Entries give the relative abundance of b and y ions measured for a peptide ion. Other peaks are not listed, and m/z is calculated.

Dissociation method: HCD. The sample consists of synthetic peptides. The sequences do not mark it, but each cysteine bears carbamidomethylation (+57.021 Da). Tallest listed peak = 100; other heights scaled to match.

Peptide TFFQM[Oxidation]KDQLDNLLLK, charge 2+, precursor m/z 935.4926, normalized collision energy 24
mz:147.113 ab:15 = y1
mz:249.123 ab:20 = b2
mz:260.197 ab:35 = y2
mz:373.281 ab:26 = y3
mz:396.192 ab:7 = b3
mz:486.365 ab:8 = y4
mz:524.250 ab:9 = b4
mz:600.408 ab:40 = y5
mz:635.792 ab:4 = b10(2+)
mz:671.286 ab:14 = b5
mz:673.871 ab:9 = y11(2+)
mz:692.814 ab:27 = b11(2+)
mz:715.435 ab:14 = y6
mz:737.900 ab:18 = y12(2+)
mz:749.356 ab:71 = b12(2+)
mz:799.381 ab:10 = b6
mz:805.898 ab:33 = b13(2+)
mz:811.435 ab:100 = y13(2+)
mz:828.519 ab:10 = y7
mz:862.440 ab:17 = b14(2+)
mz:884.969 ab:6 = y14(2+)
mz:914.408 ab:22 = b7
mz:956.578 ab:20 = y8
mz:1042.466 ab:8 = b8
mz:1071.604 ab:35 = y9
mz:1155.550 ab:11 = b9
mz:1199.699 ab:26 = y10
mz:1270.577 ab:29 = b10
mz:1346.735 ab:19 = y11
mz:1384.620 ab:5 = b11
mz:1474.793 ab:5 = y12
mz:1497.704 ab:12 = b12
mz:1610.788 ab:18 = b13
mz:1723.872 ab:7 = b14

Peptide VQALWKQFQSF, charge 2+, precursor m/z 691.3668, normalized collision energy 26
mz:166.086 ab:17 = y1
mz:228.134 ab:100 = b2
mz:253.118 ab:54 = y2
mz:299.171 ab:83 = b3
mz:381.177 ab:9 = y3
mz:412.255 ab:23 = b4
mz:427.748 ab:1 = b7(2+)
mz:485.743 ab:1 = y7(2+)
mz:501.282 ab:3 = b8(2+)
mz:528.245 ab:3 = y4
mz:542.285 ab:1 = y8(2+)
mz:565.311 ab:10 = b9(2+)
mz:577.803 ab:1 = y9(2+)
mz:598.335 ab:16 = b5
mz:608.827 ab:13 = b10(2+)
mz:641.833 ab:5 = y10(2+)
mz:656.304 ab:6 = y5
mz:726.430 ab:3 = b6
mz:784.399 ab:28 = y6
mz:854.488 ab:8 = b7
mz:970.478 ab:40 = y7
mz:1001.557 ab:13 = b8
mz:1083.562 ab:21 = y8
mz:1129.615 ab:19 = b9
mz:1154.599 ab:56 = y9
mz:1216.647 ab:2 = b10
mz:1282.658 ab:1 = y10

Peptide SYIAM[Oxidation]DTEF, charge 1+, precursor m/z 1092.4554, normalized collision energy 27
mz:251.103 ab:81 = b2
mz:295.129 ab:7 = y2
mz:364.187 ab:100 = b3
mz:396.177 ab:12 = y3
mz:435.224 ab:89 = b4
mz:511.203 ab:13 = y4
mz:582.259 ab:54 = b5
mz:658.239 ab:40 = y5
mz:697.286 ab:55 = b6
mz:729.276 ab:45 = y6
mz:798.334 ab:46 = b7
mz:842.360 ab:18 = y7
mz:927.376 ab:21 = b8

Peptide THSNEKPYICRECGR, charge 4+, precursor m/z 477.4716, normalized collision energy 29
mz:175.119 ab:1 = y1
mz:239.114 ab:16 = b2
mz:326.146 ab:2 = b3
mz:349.167 ab:1 = b6(2+)
mz:392.171 ab:2 = y3
mz:397.693 ab:1 = b7(2+)
mz:404.187 ab:22 = y9(3+)
mz:419.176 ab:3 = y6(2+)
mz:440.189 ab:3 = b4
mz:446.885 ab:1 = y10(3+)
mz:462.891 ab:1 = b11(3+)
mz:475.718 ab:11 = y7(2+)
mz:521.214 ab:2 = y4
mz:527.914 ab:2 = y12(3+)
mz:535.767 ab:6 = b9(2+)
mz:556.924 ab:27 = y13(3+)
mz:557.250 ab:40 = y8(2+)
mz:569.231 ab:10 = b5
mz:602.611 ab:5 = y14(3+)
mz:605.776 ab:100 = y9(2+)
mz:615.782 ab:2 = b10(2+)
mz:669.824 ab:3 = y10(2+)
mz:697.326 ab:2 = b6
mz:734.345 ab:3 = y11(2+)
mz:791.367 ab:1 = y12(2+)
mz:834.883 ab:1 = y13(2+)

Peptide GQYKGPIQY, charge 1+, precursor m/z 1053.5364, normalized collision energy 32
mz:182.081 ab:65 = y1
mz:186.087 ab:100 = b2
mz:310.140 ab:43 = y2
mz:349.151 ab:49 = b3
mz:477.246 ab:8 = b4
mz:520.277 ab:29 = y4
mz:534.267 ab:79 = b5
mz:577.298 ab:51 = y5
mz:631.320 ab:13 = b6
mz:705.393 ab:80 = y6
mz:744.404 ab:28 = b7
mz:868.456 ab:35 = y7

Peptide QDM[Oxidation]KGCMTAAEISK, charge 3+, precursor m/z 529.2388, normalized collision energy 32
mz:147.113 ab:32 = y1
mz:234.145 ab:65 = y2
mz:244.093 ab:5 = b2
mz:288.626 ab:10 = b5(2+)
mz:309.676 ab:3 = y6(2+)
mz:347.229 ab:38 = y3
mz:360.200 ab:3 = y7(2+)
mz:368.641 ab:4 = b6(2+)
mz:391.128 ab:3 = b3
mz:425.721 ab:2 = y8(2+)
mz:476.271 ab:24 = y4
mz:484.685 ab:1 = b8(2+)
mz:547.309 ab:75 = y5
mz:576.245 ab:15 = b5
mz:598.294 ab:11 = y11(2+)
mz:618.346 ab:100 = y6
mz:671.812 ab:11 = y12(2+)
mz:719.393 ab:73 = y7
mz:729.325 ab:13 = y13(2+)
mz:736.275 ab:4 = b6
mz:850.434 ab:13 = y8
mz:867.316 ab:2 = b7
mz:1010.465 ab:2 = y9
mz:1067.486 ab:6 = y10

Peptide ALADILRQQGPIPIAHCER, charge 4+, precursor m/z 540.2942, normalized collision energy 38
mz:175.119 ab:9 = y1
mz:185.128 ab:25 = b2
mz:256.166 ab:2 = b3
mz:301.129 ab:6 = y4(2+)
mz:304.162 ab:1 = y2
mz:336.648 ab:6 = y5(2+)
mz:371.193 ab:2 = b4
mz:393.190 ab:3 = y6(2+)
mz:441.716 ab:30 = y7(2+)
mz:464.192 ab:8 = y3
mz:484.277 ab:1 = b5
mz:521.272 ab:1 = y13(3+)
mz:558.967 ab:1 = y14(3+)
mz:601.251 ab:18 = y4
mz:658.683 ab:1 = y17(3+)
mz:672.288 ab:42 = y5
mz:781.404 ab:2 = y13(2+)
mz:785.372 ab:15 = y6
mz:837.946 ab:3 = y14(2+)
mz:882.425 ab:100 = y7
mz:894.489 ab:2 = y15(2+)
mz:952.002 ab:1 = y16(2+)
mz:987.521 ab:1 = y17(2+)
mz:995.509 ab:4 = y8
mz:1066.600 ab:2 = b10
mz:1149.583 ab:1 = y10
mz:1276.737 ab:1 = b12

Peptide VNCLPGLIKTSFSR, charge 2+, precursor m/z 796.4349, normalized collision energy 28
mz:175.119 ab:2 = y1
mz:214.119 ab:7 = b2
mz:262.151 ab:1 = y2
mz:374.149 ab:42 = b3
mz:409.219 ab:1 = y3
mz:487.233 ab:7 = b4
mz:496.251 ab:2 = y4
mz:504.795 ab:1 = y9(2+)
mz:553.322 ab:28 = y10(2+)
mz:597.299 ab:6 = y5
mz:609.864 ab:7 = y11(2+)
mz:641.308 ab:1 = b6
mz:689.879 ab:13 = y12(2+)
mz:709.379 ab:1 = b13(2+)
mz:725.394 ab:9 = y6
mz:746.901 ab:10 = y13(2+)
mz:754.392 ab:2 = b7
mz:838.478 ab:8 = y7
mz:867.476 ab:2 = b8
mz:951.562 ab:2 = y8
mz:995.571 ab:1 = b9
mz:1008.584 ab:6 = y9
mz:1096.618 ab:1 = b10
mz:1105.636 ab:100 = y10
mz:1218.720 ab:6 = y11
mz:1378.751 ab:4 = y12

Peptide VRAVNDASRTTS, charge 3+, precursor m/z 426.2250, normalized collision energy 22
mz:106.050 ab:14 = y1
mz:207.098 ab:2 = y2
mz:213.645 ab:1 = b4(2+)
mz:256.177 ab:2 = b2
mz:270.666 ab:9 = b5(2+)
mz:276.143 ab:2 = y5(2+)
mz:308.145 ab:1 = y3
mz:311.661 ab:6 = y6(2+)
mz:327.214 ab:3 = b3
mz:328.180 ab:32 = b6(2+)
mz:363.698 ab:7 = b7(2+)
mz:369.175 ab:2 = y7(2+)
mz:407.214 ab:1 = b8(2+)
mz:426.282 ab:21 = b4
mz:464.246 ab:9 = y4
mz:485.265 ab:3 = b9(2+)
mz:535.789 ab:7 = b10(2+)
mz:540.325 ab:16 = b5
mz:551.278 ab:100 = y5
mz:586.313 ab:26 = b11(2+)
mz:589.300 ab:1 = y11(2+)
mz:622.315 ab:26 = y6
mz:655.352 ab:48 = b6
mz:726.389 ab:3 = b7
mz:737.342 ab:15 = y7
mz:851.385 ab:1 = y8

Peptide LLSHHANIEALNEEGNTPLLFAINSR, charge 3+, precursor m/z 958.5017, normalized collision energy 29
mz:175.119 ab:12 = y1
mz:227.175 ab:7 = b2
mz:262.151 ab:9 = y2
mz:376.194 ab:19 = y3
mz:489.278 ab:12 = y4
mz:508.270 ab:14 = b9(2+)
mz:543.788 ab:37 = b10(2+)
mz:560.315 ab:37 = y5
mz:588.325 ab:6 = b5
mz:600.330 ab:6 = b11(2+)
mz:707.383 ab:50 = y6
mz:721.873 ab:22 = b13(2+)
mz:773.405 ab:18 = b7
mz:786.394 ab:7 = b14(2+)
mz:820.468 ab:24 = y7
mz:886.489 ab:18 = b8
mz:1015.532 ab:17 = b9
mz:1030.604 ab:100 = y9
mz:1086.569 ab:28 = b10
mz:1131.652 ab:15 = y10
mz:1157.595 ab:25 = b21(2+)
mz:1199.653 ab:23 = b11
mz:1245.695 ab:19 = y11
mz:1302.716 ab:22 = y12
mz:1431.759 ab:12 = y13
mz:1442.739 ab:5 = b13
mz:1843.893 ab:6 = b17

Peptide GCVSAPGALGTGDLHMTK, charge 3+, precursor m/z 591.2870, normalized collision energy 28
mz:147.113 ab:2 = y1
mz:218.059 ab:36 = b2
mz:248.160 ab:4 = y2
mz:317.128 ab:6 = b3
mz:379.201 ab:3 = y3
mz:401.200 ab:1 = y7(2+)
mz:404.160 ab:2 = b4
mz:451.724 ab:1 = y8(2+)
mz:475.197 ab:2 = b5
mz:480.234 ab:2 = y9(2+)
mz:516.260 ab:3 = y4
mz:536.776 ab:1 = y10(2+)
mz:572.295 ab:2 = y11(2+)
mz:600.806 ab:2 = y12(2+)
mz:629.344 ab:3 = y5
mz:649.332 ab:100 = y13(2+)
mz:684.851 ab:12 = y14(2+)
mz:700.308 ab:2 = b8
mz:728.367 ab:11 = y15(2+)
mz:744.371 ab:1 = y6
mz:777.901 ab:8 = y16(2+)
mz:801.392 ab:6 = y7
mz:813.374 ab:1 = b17(2+)
mz:902.440 ab:5 = y8
mz:959.461 ab:21 = y9
mz:1072.546 ab:7 = y10
mz:1143.583 ab:2 = y11
mz:1200.604 ab:4 = y12
mz:1297.657 ab:3 = y13

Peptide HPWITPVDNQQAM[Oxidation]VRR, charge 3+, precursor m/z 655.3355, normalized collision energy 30
mz:175.119 ab:10 = y1
mz:235.119 ab:100 = b2
mz:421.198 ab:2 = b3
mz:509.764 ab:37 = y8(2+)
mz:534.282 ab:3 = b4
mz:635.330 ab:6 = b5
mz:665.338 ab:39 = y11(2+)
mz:694.341 ab:2 = b12(2+)
mz:715.862 ab:45 = y12(2+)
mz:772.404 ab:78 = y13(2+)
mz:865.444 ab:92 = y14(2+)
mz:913.970 ab:46 = y15(2+)
mz:946.478 ab:2 = b8

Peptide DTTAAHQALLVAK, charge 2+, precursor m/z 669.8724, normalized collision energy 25
mz:147.113 ab:55 = y1
mz:217.082 ab:13 = b2
mz:218.150 ab:100 = y2
mz:317.218 ab:40 = y3
mz:318.130 ab:12 = b3
mz:389.167 ab:26 = b4
mz:398.683 ab:1 = b8(2+)
mz:430.302 ab:22 = y4
mz:440.274 ab:36 = y8(2+)
mz:455.225 ab:12 = b9(2+)
mz:460.204 ab:20 = b5
mz:475.793 ab:27 = y9(2+)
mz:511.311 ab:38 = y10(2+)
mz:511.767 ab:30 = b10(2+)
mz:543.386 ab:10 = y5
mz:561.301 ab:11 = b11(2+)
mz:561.835 ab:73 = y11(2+)
mz:596.820 ab:5 = b12(2+)
mz:597.263 ab:32 = b6
mz:612.359 ab:63 = y12(2+)
mz:614.424 ab:26 = y6
mz:725.321 ab:19 = b7
mz:742.482 ab:40 = y7
mz:796.358 ab:21 = b8
mz:879.541 ab:81 = y8
mz:909.442 ab:46 = b9
mz:950.578 ab:46 = y9
mz:1021.615 ab:16 = y10
mz:1022.527 ab:61 = b10
mz:1121.595 ab:57 = b11
mz:1192.632 ab:24 = b12